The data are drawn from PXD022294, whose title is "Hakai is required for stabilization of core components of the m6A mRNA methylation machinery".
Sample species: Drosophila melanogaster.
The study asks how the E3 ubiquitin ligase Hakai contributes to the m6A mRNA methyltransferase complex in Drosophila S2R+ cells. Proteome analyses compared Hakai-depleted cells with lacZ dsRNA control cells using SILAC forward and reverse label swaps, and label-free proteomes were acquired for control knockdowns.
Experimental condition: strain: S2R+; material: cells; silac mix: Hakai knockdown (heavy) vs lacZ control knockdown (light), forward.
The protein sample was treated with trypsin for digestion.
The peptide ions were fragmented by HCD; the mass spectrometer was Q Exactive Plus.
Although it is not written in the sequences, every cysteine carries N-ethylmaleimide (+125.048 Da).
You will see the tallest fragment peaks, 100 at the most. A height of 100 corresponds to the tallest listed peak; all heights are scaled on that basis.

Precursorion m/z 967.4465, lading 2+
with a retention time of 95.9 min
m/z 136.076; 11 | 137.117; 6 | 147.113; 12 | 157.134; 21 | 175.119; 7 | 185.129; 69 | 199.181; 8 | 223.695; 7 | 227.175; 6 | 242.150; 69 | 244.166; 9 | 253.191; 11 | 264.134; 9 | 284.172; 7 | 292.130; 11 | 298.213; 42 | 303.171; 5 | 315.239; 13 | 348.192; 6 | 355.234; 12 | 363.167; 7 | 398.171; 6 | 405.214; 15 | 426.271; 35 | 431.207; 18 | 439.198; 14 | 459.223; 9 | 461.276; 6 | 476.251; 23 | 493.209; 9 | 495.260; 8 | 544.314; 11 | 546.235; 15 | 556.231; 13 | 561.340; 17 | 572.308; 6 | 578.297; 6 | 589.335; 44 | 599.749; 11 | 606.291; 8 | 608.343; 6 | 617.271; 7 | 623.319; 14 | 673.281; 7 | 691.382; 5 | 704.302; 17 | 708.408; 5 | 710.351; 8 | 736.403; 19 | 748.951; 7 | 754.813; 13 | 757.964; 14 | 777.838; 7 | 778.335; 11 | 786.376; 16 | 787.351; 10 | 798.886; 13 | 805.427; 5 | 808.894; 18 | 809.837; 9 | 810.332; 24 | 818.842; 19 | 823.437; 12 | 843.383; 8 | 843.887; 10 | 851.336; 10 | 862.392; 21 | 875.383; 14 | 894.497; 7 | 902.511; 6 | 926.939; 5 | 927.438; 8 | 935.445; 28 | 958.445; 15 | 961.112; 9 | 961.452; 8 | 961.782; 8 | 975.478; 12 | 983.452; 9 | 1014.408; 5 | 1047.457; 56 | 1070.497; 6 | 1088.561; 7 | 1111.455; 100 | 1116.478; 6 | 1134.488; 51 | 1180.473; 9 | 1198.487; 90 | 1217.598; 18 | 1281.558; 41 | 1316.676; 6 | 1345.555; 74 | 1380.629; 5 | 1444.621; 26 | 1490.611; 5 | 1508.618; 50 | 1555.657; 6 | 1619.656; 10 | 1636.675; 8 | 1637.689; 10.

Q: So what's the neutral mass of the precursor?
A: 1932.878 Da, found by subtracting 1.00728 from the m/z and multiplying the difference by 2.

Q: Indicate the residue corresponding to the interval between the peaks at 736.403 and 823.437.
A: A gap of 87.034 fits serine (S), residue mass 87.032.

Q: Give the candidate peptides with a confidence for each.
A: ALIQYFSPYM(ox)SADM(ox)HK - 99%

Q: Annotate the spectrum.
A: [(136.076, "Y immonium"), (147.113, "y1+"), (157.134, "a2+"), (185.129, "b2+"), (199.181, "int(LI-CO)"), (227.175, "int(LI)"), (242.150, "int(IQ)"), (264.134, "int(QY-CO)"), (284.172, "y2+"), (292.130, "int(QY)"), (298.213, "b3+"), (355.234, "int(LIQ)"), (398.171, "int(YFS)"), (405.214, "int(IQY)"), (426.271, "b4+"), (431.207, "y3+"), (439.198, "int(QYF)"), (546.235, "y4+"), (556.231, "y9++"), (561.340, "a5+"), (572.308, "b5-NH3+"), (589.335, "b5+"), (599.749, "y10++"), (617.271, "y5+"), (673.281, "y11++"), (704.302, "y6+"), (708.408, "a6+"), (736.403, "b6+"), (754.813, "y12++"), (805.427, "b7-H2O+"), (809.837, "y13-H2O++"), (810.332, "y13-NH3++"), (818.842, "y13++"), (823.437, "b7+"), (843.383, "y14-CH4SO++"), (843.887, "y14-CH4SO++ M+1"), (851.336, "y7+"), (875.383, "y14++"), (935.445, "p-CH4SO++"), (958.445, "p-H2O++"), (1014.408, "y8+"), (1047.457, "y9-CH4SO+"), (1111.455, "y9+"), (1134.488, "y10-CH4SO+"), (1180.473, "y10-H2O+"), (1198.487, "y10+"), (1281.558, "y11-CH4SO+"), (1345.555, "y11+"), (1444.621, "y12-CH4SO+"), (1490.611, "y12-H2O+"), (1508.618, "y12+"), (1619.656, "y13-NH3+"), (1636.675, "y13+"), (1637.689, "y13+ M+1")]

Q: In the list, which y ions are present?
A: y1, y2, y3, y4, y5, y6, y7, y8, y9, y10, y11, y12, y13 and y14.

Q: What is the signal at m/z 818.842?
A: Peak m/z 818.842 -> y13++: the last 13 residues (QYFSPYMSADMHK), charge 2+.

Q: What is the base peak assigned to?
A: m/z 1111.455: y9+, the last 9 residues (PYMSADMHK), charge 1+.